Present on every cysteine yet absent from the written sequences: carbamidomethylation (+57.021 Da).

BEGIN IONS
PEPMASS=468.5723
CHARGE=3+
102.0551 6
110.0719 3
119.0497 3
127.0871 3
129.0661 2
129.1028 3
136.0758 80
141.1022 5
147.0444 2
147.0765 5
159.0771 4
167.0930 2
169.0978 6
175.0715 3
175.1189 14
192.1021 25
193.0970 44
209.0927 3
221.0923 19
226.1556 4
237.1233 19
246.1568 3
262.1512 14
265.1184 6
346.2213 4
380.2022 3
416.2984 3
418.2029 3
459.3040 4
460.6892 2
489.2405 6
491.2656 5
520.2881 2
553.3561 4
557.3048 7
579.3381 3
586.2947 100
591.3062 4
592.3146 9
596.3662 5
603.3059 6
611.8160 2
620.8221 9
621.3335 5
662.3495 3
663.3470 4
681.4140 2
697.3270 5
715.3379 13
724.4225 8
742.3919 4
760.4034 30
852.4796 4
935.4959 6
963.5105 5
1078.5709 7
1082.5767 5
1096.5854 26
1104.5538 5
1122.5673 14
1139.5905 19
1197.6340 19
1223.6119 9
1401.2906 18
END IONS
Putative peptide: YTGTEQQHLK(+43.01)R - 90%
Mods: carbamylation on K10; Theoretical neutral mass: 1402.6953 Da; Precursor mass error: -0.2 ppm; Intensity explained: 33%; Bond coverage: 10 of 10; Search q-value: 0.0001; Species: Pseudomonas aeruginosa; Neutral mass: 1402.695 Da; Stretches of unproven order: none
Marked peaks: 175.12: y1 | 346.22: y2 | 459.30: y3 | 596.37: y4 | 724.42: y5 | 852.48: y6 | 491.27: y7++ | 1082.58: y8 | 1139.59: y9 | 620.82: y10++ | 265.12: b2 | 579.34: y4-NH3 | 963.51: y7-H2O | 1122.57: y9-NH3 | 1223.61: y10-NH3 | 611.82: y10-H2O++ | 237.12: a2 | 102.06: E immonium | 110.07: H immonium | 136.08: Y immonium

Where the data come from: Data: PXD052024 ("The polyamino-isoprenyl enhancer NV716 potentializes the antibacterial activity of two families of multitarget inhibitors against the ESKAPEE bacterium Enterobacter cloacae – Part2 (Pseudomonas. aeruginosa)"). Material from Pseudomonas aeruginosa BWHPSA046 was analysed. Target proteins of the cyclophostin/cyclipostin analog inhibitor probe CyC32yne were captured from a total lysate of Pseudomonas aeruginosa PAO1 by click-chemistry activity-based protein profiling. Probe-treated lysate was compared with a DMSO control lysate by label-free proteomics. Sample details: strain: PAO1; material: total cell lysate; extract: streptavidin enrichment of desthiobiotin-clicked proteins. Enzyme: trypsin. Mass spectrometer: Q Exactive Plus. Note that fragments of known charge are reported as if singly charged.